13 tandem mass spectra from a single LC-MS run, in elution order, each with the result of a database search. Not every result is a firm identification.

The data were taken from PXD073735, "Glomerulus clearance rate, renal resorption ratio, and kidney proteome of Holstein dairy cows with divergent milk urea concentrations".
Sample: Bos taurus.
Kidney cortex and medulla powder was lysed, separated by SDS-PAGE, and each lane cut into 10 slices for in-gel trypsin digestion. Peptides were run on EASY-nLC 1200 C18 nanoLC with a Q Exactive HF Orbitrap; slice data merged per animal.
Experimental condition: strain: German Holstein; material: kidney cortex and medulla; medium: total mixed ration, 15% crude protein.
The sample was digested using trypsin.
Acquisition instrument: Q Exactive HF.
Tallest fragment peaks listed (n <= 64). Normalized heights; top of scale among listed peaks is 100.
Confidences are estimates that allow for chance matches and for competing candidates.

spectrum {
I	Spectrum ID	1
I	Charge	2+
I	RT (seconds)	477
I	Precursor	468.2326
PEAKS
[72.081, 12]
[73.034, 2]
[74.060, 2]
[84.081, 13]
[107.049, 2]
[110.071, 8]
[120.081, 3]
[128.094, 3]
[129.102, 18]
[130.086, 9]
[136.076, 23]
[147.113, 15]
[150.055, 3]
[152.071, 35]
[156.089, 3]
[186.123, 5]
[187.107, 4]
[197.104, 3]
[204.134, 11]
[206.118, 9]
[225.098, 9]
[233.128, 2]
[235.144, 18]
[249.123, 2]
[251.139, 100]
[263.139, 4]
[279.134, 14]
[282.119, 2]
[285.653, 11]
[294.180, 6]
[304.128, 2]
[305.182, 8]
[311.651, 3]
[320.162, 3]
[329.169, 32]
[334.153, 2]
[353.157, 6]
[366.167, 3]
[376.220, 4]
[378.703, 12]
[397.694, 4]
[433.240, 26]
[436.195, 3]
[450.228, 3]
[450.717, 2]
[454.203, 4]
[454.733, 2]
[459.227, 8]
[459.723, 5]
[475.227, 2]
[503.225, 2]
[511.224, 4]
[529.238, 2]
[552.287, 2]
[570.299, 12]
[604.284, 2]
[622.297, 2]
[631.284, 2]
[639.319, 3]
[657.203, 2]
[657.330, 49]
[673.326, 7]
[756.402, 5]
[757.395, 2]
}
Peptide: no reliable match

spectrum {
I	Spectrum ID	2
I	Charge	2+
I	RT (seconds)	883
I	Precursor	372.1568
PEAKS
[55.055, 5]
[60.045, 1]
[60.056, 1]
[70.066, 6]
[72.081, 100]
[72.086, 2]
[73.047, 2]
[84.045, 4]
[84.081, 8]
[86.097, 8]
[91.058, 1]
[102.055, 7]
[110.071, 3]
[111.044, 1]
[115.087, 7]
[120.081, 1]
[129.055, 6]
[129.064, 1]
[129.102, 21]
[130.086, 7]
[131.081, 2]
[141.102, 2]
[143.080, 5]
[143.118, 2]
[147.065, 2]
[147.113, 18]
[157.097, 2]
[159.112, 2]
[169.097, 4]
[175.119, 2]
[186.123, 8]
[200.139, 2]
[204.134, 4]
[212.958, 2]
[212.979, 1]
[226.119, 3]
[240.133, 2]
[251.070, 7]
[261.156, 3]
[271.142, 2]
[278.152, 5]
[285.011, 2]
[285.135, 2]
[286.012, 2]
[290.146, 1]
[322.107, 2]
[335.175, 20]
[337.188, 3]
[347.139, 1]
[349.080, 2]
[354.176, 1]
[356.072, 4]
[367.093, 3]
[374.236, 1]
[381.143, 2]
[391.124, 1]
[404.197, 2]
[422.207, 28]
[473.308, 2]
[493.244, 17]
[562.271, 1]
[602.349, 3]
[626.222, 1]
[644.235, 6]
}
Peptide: VC(triox)ASGMK (90%)
From protein: Acetyl-CoA acetyltransferase, mitochondrial (ACAT1, Q29RZ0) | Residues: 120-126 | Protein's organism: Bos taurus
Annotation: 60.045 = imm S, 72.081 = imm V, 84.081 = imm K-17, 129.102 = y1-18, 130.086 = y1-17, 147.113 = y1, 251.070 = b2, 278.152 = y2, 322.107 = b3, 335.175 = y3, 347.139 = internal ASGM, 367.093 = internal C(triox)ASG, 391.124 = b4-18, 404.197 = y4-18, 422.207 = y4, 493.244 = y5, 626.222 = y6-18, 644.235 = y6

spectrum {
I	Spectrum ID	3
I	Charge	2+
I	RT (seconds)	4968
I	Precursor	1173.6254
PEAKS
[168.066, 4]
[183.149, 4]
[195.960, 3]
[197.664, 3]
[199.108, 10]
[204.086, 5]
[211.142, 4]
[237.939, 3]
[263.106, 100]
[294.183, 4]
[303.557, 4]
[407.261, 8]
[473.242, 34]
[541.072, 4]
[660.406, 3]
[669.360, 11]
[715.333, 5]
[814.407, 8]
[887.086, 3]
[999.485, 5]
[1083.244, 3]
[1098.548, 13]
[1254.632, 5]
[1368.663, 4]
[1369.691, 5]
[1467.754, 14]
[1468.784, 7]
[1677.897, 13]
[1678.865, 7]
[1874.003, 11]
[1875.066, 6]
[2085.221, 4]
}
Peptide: YSHLVDVGQVGVNVPIPVPLPM(ox) (75%); YSHLVDVGQVGVNVPIPVPLP(ox)M (15%)
Positional isomers that this scan does not fully resolve.
From protein: Methylmalonate-semialdehyde/malonate-semialdehyde dehydrogenase [acylating], mitochondrial (ALDH6A1, Q07536) | Residues: 462-483 | Protein's organism: Bos taurus
Annotation under the best match: 183.149 = internal PI-28, 199.108 = y2-64, 211.142 = internal PI, 263.106 = y2, 294.183 = internal PVP, 407.261 = internal VPIP, 473.242 = y4, 669.360 = y6, 715.333 = b6, 814.407 = b7, 999.485 = b9, 1098.548 = b10, 1254.632 = b12, 1467.754 = b14, 1677.897 = b16, 1874.003 = b18

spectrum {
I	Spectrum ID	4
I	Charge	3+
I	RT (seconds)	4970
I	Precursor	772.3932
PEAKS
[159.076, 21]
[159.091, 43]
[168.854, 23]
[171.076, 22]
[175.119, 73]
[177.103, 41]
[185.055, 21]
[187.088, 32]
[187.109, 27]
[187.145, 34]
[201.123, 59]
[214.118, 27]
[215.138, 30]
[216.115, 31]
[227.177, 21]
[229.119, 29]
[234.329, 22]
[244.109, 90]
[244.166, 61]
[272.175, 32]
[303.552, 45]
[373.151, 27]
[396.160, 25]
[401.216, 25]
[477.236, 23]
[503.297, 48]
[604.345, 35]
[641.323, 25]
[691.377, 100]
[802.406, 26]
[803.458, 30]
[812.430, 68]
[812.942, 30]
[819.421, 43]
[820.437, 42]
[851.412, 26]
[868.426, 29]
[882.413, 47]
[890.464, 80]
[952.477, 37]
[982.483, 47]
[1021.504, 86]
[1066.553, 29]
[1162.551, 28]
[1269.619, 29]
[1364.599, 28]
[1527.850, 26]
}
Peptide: GWEADGPPAVLSIMAQSTSIQR isolated at M+1 (90%)
From protein: Ubiquitin protein ligase E3 component n-recognin 4 (UBR4, A0AAA9TU63) | Residues: 566-587 | Protein's organism: Bos taurus
Annotation: 159.091 = imm W, 175.119 = y1, 201.123 = internal LS, 216.115 = a2, 244.109 = b2, 373.151 = b3, 401.216 = y7-18^2+, 503.297 = y4, 604.345 = y5, 691.377 = y6, 802.406 = y7-17, 819.421 = y7, 890.464 = y8, 1021.504 = y9, 1162.551 = b12-18

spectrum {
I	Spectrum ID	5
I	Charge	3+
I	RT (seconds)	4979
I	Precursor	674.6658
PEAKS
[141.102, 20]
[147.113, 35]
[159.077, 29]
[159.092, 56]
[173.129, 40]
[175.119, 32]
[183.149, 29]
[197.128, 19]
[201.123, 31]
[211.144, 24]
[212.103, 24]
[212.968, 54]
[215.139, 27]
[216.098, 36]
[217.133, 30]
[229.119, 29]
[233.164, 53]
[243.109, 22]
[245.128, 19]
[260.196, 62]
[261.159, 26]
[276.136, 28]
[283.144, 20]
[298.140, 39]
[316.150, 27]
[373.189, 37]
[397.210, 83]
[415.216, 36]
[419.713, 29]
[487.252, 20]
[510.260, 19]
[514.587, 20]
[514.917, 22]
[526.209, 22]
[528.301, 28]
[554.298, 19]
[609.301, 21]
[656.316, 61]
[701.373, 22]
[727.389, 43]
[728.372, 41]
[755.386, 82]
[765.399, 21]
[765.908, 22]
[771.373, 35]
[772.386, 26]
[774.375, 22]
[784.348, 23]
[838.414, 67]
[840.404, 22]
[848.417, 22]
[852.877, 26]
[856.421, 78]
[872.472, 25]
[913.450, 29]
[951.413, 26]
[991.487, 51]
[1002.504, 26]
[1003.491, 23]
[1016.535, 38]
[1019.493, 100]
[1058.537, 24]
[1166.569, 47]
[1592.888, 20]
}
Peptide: RPSEWVTYFQNTGHVSL isolated at M+1 (55%)
Annotation: 159.092 = imm W, 201.123 = y2-18, 419.713 = b7-18^2+, 510.260 = b8^2+, 656.316 = b5, 727.389 = a6, 755.386 = b6, 838.414 = b7-18, 1002.504 = y9, 1019.493 = b8, 1166.569 = b9

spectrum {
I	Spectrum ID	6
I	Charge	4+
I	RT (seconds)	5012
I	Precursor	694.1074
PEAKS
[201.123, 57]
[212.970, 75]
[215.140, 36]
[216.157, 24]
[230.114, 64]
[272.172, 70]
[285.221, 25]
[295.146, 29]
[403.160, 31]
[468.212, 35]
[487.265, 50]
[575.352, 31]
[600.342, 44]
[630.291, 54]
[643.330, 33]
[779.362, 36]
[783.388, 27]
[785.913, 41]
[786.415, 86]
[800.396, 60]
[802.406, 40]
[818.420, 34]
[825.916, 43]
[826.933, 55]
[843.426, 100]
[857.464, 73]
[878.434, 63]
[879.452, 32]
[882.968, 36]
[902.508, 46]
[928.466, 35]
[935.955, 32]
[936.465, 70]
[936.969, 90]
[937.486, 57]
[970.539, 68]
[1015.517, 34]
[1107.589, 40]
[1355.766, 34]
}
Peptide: LNC(pam)EVLGVSVDSQFTHLAWINTPR isolated at M+3 (99%)
From protein: Peroxiredoxin-2 (PRDX2, Q9BGI3) | Residues: 69-92 | Protein's organism: Bos taurus
Annotation: 272.172 = y2, 487.265 = y4, 600.342 = y5, 630.291 = b5, 785.913 = y13^2+, 786.415 = y6, 800.396 = b7, 843.426 = y14^2+, 857.464 = y7, 936.465 = y16^2+, 936.969 = y16^2+ M+1, 970.539 = y8, 1107.589 = y9

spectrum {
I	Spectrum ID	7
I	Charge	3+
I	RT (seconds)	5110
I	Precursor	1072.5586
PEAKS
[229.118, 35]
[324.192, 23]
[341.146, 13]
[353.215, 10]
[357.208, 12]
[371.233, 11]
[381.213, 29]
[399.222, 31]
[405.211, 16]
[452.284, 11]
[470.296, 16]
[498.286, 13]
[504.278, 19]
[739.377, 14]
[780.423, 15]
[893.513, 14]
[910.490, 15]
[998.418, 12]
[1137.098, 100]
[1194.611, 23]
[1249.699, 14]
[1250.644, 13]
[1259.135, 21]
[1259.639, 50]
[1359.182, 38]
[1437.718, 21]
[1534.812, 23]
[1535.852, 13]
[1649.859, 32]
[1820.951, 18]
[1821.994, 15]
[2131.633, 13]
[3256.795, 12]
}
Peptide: EVLGVSIEDPENLAVDWVNNKLYIVETR isolated at M+1 (99%)
From protein: Low-density lipoprotein receptor-related protein 2 (LRP2, F1N6H1) | Residues: 461-488 | Protein's organism: Bos taurus
Annotation: 229.118 = b2, 324.192 = b3-18, 341.146 = internal PEN, 381.213 = b4-18, 399.222 = b4, 405.211 = y3, 470.296 = a5, 498.286 = b5, 504.278 = y4, 780.423 = y6, 893.513 = y7, 910.490 = y15^2+, 1137.098 = y19^2+, 1194.611 = y20^2+, 1249.699 = y10, 1259.135 = y21^2+, 1259.639 = y21^2+ M+1, 1359.182 = y23^2+, 1649.859 = y13

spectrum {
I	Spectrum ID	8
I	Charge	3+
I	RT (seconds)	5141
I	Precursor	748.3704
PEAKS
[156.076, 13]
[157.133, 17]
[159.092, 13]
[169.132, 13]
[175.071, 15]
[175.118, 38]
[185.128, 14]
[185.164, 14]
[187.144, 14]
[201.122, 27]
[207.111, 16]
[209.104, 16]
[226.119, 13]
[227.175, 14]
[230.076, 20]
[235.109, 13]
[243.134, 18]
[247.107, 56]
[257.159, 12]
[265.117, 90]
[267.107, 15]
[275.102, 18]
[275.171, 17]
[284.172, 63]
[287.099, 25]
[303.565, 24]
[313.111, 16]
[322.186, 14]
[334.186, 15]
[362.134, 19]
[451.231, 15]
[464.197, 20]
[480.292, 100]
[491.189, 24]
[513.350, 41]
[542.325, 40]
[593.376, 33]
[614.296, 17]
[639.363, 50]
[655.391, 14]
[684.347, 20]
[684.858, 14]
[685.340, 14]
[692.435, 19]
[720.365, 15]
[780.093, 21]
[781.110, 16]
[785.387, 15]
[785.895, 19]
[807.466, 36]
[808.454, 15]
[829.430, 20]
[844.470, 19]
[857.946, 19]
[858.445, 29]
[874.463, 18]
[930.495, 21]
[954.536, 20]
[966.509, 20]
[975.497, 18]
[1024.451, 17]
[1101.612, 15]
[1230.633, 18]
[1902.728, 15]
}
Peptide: EYSFYLAHEFFDVLPVHK isolated at M+2 (99%)
From protein: Protein arginine methyltransferase NDUFAF7, mitochondrial (NDUFAF7, Q2KHV5) | Residues: 208-225 | Protein's organism: Bos taurus
Annotation: 265.117 = a2, 275.102 = b2-18, 284.172 = y2, 322.186 = internal LAH, 334.186 = internal PVH, 362.134 = b3-18, 451.231 = internal LAHE, 480.292 = y4, 593.376 = y5, 684.347 = y11^2+, 692.435 = y6, 807.466 = y7, 857.946 = y14^2+, 858.445 = y14^2+ M+1, 954.536 = y8, 1101.612 = y9, 1230.633 = y10

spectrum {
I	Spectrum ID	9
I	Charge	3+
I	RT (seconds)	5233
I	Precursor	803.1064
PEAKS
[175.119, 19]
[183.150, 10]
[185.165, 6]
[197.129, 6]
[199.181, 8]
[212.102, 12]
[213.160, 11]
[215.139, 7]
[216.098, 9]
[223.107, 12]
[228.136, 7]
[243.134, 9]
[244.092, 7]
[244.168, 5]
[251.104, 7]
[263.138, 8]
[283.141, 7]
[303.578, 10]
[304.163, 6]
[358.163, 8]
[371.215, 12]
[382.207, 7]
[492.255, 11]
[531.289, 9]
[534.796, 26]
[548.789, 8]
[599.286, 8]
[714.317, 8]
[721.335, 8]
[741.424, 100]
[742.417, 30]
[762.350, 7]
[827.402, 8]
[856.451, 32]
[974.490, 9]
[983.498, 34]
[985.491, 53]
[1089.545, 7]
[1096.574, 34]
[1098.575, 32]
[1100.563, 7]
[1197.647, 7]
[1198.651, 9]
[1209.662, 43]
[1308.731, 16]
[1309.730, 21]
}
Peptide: NTFQLLHEILVIEDPIQVER isolated at M+1 (99%)
From protein: Ubiquitin carboxyl-terminal hydrolase 24 (USP24, E1BND0) | Residues: 2448-2467 | Protein's organism: Bos taurus
Annotation: 175.119 = y1, 185.165 = internal LV-28, 213.160 = internal LV, 215.139 = internal EI-28, 216.098 = b2, 228.136 = internal QV, 243.134 = internal EI, 304.163 = y2, 358.163 = internal IED, 371.215 = y6^2+, 492.255 = b8^2+, 531.289 = y4, 548.789 = b9^2+, 741.424 = y6, 856.451 = y7, 983.498 = b8, 985.491 = y8, 1096.574 = b9, 1098.575 = y9, 1197.647 = y10, 1198.651 = y10 M+1, 1209.662 = b10, 1308.731 = b11, 1309.730 = b11 M+1

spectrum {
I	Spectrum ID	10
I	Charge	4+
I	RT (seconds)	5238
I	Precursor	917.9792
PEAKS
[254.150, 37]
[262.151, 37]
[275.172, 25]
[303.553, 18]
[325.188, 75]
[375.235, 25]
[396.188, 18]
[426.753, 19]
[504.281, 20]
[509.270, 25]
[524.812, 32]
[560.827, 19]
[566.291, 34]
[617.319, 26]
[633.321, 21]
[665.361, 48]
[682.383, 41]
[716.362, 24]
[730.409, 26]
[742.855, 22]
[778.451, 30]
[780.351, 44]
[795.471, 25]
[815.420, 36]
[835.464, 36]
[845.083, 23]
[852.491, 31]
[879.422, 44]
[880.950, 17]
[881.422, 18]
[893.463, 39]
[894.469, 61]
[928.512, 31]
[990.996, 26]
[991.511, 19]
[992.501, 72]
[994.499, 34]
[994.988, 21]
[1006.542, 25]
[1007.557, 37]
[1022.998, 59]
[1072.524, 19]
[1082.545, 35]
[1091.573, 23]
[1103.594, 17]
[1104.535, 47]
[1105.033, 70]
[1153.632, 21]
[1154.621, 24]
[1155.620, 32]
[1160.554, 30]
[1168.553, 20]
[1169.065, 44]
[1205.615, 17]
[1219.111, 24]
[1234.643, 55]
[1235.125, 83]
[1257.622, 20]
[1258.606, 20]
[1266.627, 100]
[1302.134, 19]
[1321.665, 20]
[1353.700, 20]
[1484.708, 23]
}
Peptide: QLGNLGVLGITAPVQYGGSGLGFLENVLVM(ox)EEISR with a sodium ion in place of a proton (+21.982 Da) (unlocalised) (90%)
From protein: Isovaleryl-CoA dehydrogenase, mitochondrial (IVD, Q3SZI8) | Residues: 86-120 | Protein's organism: Bos taurus
Annotation: 262.151 = y2, 325.188 = internal PVQ, 375.235 = y3, 396.188 = b4-17, 504.281 = y4, 509.270 = b5-17, 566.291 = b6-17, 633.321 = y5, 665.361 = b7-17, 682.383 = b7, 778.451 = b8-17, 780.351 = y6, 795.471 = b8, 815.420 = y7-64, 835.464 = b9-17, 852.491 = b9, 879.422 = y7, 928.512 = y8-64, 990.996 = y19-64^2+, 992.501 = y8, 994.499 = y18^2+, 1022.998 = y19^2+, 1091.573 = y9, 1104.535 = y20^2+, 1105.033 = y20^2+ M+1, 1168.553 = y21^2+, 1205.615 = y10, 1257.622 = y23-18^2+, 1266.627 = y23^2+, 1302.134 = y24^2+

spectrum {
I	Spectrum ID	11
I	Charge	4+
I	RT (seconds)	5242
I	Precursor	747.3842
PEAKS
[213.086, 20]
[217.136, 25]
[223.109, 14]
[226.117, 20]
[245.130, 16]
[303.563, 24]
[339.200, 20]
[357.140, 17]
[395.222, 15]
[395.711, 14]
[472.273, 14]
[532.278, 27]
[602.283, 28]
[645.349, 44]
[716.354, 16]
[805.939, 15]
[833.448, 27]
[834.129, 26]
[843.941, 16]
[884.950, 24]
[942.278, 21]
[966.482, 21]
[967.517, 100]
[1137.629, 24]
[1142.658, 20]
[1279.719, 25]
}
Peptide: IMEDLLSSYPDLTEVHALEALIHFTK isolated at M+1 (90%)
From protein: Superkiller complex protein 3 (SKIC3, A0A3Q1M8Y4) | Residues: 617-642 | Protein's organism: Bos taurus
Annotation: 213.086 = internal PD, 217.136 = a2, 245.130 = b2, 395.222 = y3, 532.278 = y4, 602.283 = b5, 645.349 = y17^3+, 967.517 = y17^2+, 1142.658 = y10, 1279.719 = y11

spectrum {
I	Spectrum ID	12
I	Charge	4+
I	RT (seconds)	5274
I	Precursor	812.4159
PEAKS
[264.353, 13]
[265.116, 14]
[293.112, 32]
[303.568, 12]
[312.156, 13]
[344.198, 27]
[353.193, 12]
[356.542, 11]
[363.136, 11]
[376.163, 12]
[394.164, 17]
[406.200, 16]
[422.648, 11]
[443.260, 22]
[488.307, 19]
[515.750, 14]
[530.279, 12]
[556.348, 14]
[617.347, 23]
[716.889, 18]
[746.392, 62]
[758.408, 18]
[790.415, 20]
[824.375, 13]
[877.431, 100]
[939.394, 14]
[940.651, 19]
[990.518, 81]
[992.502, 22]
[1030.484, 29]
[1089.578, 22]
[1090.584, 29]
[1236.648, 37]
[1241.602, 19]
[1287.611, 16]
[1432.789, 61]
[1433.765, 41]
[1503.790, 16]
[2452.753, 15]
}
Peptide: IVTESLN(deam)TSQYTYEIAPVFVLMEEEVLK (50%); IVTESLNTSQYTYEIAPVFVLMEEEVLK isolated at M+1 (25%); IVTESLNTSQ(deam)YTYEIAPVFVLMEEEVLK (10%)
The extra dalton could be deamidation or an isotope peak.
From protein: Cysteine sulfinic acid decarboxylase (CSAD, A0AAA9T8U5) | Residues: 126-153 | Protein's organism: Bos taurus
Annotation under the best match: 265.116 = internal YT, 293.112 = internal YE, 344.198 = internal PVF, 488.307 = y4, 530.279 = b5, 556.348 = internal PVFVL, 617.347 = y5, 716.889 = y12^2+, 746.392 = y6, 877.431 = y7, 990.518 = y8, 1089.578 = y9, 1090.584 = y9 M+1, 1236.648 = y10, 1432.789 = y12, 1503.790 = y13

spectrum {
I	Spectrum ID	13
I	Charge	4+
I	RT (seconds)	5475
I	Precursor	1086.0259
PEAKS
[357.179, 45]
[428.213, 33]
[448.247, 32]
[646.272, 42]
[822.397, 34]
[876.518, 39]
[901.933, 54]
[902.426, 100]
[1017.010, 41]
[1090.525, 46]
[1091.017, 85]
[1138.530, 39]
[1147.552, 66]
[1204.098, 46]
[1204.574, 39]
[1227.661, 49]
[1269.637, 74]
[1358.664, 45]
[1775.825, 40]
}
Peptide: DLQAEADHPGIGLGWGNAMLLM(ox)EFIEGTEHDVDLVLFGGR isolated at M+2 (50%)
Annotation: 357.179 = b3, 428.213 = b4, 822.397 = y15^2+, 901.933 = b18^2+, 1017.010 = y18^2+, 1090.525 = y19^2+, 1147.552 = b11, 1204.574 = b12, 1227.661 = y11